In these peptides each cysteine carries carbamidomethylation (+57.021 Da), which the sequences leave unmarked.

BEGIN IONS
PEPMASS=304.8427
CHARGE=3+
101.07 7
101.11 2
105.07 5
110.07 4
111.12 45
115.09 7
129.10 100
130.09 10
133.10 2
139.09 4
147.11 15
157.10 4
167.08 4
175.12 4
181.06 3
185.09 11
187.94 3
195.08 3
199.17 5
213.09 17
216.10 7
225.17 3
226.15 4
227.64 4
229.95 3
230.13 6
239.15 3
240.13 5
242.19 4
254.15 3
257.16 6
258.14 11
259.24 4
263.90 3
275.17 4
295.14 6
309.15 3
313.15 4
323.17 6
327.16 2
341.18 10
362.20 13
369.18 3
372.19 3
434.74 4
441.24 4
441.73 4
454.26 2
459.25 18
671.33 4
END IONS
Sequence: LKPDPSQK
Confidence: 99%
Chemical formula: C40H69N11O13 | Mass error: -1.5 ppm | Matched intensity: 56% | Backbone bonds with an ion: 5 of 7 | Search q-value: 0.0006 | Protein: Osteopontin (Spp1, P08721) | Residues: 44-51 | Protein's organism: Rattus norvegicus | Precursor neutral mass: 911.506 Da | Cleavage: one end was not made by the enzyme | Order not shown by the fragments: L1-K2, P3-D4
Peaks accounted for:
101.07,immonium Q
101.11,immonium K
129.10,y1-H2O
130.09,y1-NH3
147.11,y1
227.64,b4++
230.13,y4++
242.19,b2
257.16,y2-H2O
258.14,y2-NH3
275.17,y2
295.14,internal-PSQ-H2O
313.15,internal-PSQ
327.16,y6-H2O++
341.18,internal-KPD
362.20,y3
441.24,y4-H2O
454.26,b4
459.25,y4
671.33,y6

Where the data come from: The sample under study is from Rattus norvegicus. Experimental condition: method: nanoLC-MS/MS, data-dependent acquisition, label-free. The enzyme used for digestion was trypsin.